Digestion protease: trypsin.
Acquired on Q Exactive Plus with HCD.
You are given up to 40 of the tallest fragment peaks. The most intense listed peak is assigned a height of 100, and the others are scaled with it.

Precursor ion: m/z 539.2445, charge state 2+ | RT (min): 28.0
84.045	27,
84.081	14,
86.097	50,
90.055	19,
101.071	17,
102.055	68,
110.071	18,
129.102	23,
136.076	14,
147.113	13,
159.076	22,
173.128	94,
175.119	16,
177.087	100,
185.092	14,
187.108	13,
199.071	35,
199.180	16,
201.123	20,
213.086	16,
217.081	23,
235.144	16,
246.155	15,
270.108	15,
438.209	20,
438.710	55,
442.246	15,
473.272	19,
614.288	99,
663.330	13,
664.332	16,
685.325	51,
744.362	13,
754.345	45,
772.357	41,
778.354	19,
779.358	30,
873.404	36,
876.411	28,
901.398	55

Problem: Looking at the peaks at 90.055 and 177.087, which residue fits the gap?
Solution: The difference is 87.032, which corresponds to serine (S), residue mass 87.032.

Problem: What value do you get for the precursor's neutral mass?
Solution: 1076.474 Da, found by subtracting 1.00728 from the m/z and multiplying the difference by 2.

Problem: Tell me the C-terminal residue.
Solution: Alanine, symbol A.

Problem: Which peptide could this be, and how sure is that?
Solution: RDVAGDASESA
Probability correct: 99%

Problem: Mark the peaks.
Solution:
m/z 84.045: immonium E-H2O
m/z 90.055: y1
m/z 102.055: immonium E
m/z 159.076: y2-H2O
m/z 177.087: y2
m/z 614.288: b6
m/z 685.325: b7
m/z 744.362: a8
m/z 754.345: b8-H2O
m/z 772.357: b8
m/z 873.404: a9
m/z 901.398: b9

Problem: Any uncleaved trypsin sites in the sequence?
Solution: Yes, 1: after R1.

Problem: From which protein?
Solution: Sodium/potassium-transporting ATPase subunit alpha-3 (Atp1a3, Q6PIC6), residues 435 to 445.